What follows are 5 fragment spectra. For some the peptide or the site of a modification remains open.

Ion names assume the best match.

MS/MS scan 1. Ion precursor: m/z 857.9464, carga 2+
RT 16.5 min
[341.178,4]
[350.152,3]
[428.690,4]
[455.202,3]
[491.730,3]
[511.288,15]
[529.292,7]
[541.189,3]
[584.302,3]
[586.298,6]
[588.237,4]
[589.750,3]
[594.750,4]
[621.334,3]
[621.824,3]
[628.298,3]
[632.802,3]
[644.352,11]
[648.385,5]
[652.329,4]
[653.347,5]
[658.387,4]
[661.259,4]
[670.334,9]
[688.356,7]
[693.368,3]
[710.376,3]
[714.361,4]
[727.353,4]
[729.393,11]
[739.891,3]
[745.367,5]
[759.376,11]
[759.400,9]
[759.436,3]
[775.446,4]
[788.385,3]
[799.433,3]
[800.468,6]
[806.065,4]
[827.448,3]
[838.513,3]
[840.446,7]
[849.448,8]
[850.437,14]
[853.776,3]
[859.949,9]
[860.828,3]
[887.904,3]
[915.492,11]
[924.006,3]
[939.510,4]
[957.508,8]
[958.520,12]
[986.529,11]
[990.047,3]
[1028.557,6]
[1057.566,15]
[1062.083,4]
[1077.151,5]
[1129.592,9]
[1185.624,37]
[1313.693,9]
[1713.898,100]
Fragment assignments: no ion series assigned
Interpretation: unknown
Measured neutral mass: 1713.878 Da

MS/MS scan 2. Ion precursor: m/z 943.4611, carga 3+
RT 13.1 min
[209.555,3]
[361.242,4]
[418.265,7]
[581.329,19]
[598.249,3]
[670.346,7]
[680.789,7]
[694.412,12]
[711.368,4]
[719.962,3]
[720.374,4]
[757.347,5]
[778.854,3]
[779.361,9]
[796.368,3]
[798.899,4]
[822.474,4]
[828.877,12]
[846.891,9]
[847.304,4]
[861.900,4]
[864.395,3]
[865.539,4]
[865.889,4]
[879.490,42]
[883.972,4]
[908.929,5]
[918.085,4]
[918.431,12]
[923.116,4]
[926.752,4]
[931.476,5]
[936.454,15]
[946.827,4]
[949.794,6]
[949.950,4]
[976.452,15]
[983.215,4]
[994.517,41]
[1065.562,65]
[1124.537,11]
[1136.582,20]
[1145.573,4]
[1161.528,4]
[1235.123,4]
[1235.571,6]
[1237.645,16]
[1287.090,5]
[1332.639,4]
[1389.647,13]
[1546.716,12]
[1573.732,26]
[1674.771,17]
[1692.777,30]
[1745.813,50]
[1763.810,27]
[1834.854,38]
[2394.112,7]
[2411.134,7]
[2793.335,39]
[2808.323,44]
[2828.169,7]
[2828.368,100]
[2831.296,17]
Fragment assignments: no ion series assigned
Interpretation: unidentified
Measured neutral mass: 2827.361 Da

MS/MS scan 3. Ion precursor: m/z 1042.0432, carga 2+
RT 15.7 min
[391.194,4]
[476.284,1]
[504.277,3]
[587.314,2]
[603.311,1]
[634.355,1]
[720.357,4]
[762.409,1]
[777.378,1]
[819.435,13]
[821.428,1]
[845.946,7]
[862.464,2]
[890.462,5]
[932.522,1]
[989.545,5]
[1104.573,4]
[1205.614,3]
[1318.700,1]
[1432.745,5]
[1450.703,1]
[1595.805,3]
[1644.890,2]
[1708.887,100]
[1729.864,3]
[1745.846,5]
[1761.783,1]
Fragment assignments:
b7: 890.462
b6: 777.378
Interpretation: DKNYQKIGPITPLEFYR selected as M+1
Confidence: 35%
Other possibilities: other 65%
Measured neutral mass: 2082.072 Da (M+1 peak)

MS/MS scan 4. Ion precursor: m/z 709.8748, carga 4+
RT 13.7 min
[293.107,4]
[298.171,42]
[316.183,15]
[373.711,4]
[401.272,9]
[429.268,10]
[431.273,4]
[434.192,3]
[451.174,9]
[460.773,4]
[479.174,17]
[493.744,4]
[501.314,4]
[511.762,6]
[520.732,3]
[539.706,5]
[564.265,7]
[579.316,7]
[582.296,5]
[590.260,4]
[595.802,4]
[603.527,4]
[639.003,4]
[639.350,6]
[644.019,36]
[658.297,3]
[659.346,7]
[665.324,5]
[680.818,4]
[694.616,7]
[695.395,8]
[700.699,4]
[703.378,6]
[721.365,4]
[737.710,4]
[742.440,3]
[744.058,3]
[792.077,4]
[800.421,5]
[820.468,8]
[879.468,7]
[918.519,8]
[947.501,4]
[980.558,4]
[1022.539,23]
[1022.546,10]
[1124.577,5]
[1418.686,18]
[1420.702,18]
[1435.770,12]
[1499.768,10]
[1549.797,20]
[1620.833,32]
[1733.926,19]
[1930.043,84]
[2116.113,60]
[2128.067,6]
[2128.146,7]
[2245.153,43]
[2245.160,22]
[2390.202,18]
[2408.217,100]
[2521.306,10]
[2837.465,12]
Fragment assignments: no ion series assigned
Interpretation: unidentified
Measured neutral mass: 2835.470 Da

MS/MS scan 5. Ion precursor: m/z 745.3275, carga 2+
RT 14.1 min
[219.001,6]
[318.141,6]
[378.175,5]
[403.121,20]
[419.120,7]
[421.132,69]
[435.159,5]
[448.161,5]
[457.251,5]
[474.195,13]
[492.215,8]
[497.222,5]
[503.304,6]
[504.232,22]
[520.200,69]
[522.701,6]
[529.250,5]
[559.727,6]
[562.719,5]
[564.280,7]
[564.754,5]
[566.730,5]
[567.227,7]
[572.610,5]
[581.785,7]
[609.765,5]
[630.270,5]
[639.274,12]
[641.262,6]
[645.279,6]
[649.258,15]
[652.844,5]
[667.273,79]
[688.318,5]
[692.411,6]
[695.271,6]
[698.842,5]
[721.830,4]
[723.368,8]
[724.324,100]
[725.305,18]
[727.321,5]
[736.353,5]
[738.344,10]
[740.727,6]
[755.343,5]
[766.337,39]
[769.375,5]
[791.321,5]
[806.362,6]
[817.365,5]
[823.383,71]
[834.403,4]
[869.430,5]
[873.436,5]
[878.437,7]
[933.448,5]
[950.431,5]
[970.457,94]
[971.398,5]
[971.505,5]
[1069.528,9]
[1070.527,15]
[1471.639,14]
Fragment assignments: no ion series assigned
Interpretation: unassigned
Measured neutral mass: 1488.640 Da

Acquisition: The biological material was derived from Homo sapiens. Protease used: trypsin. Instrument = timsTOF Pro; fragmentation = CID.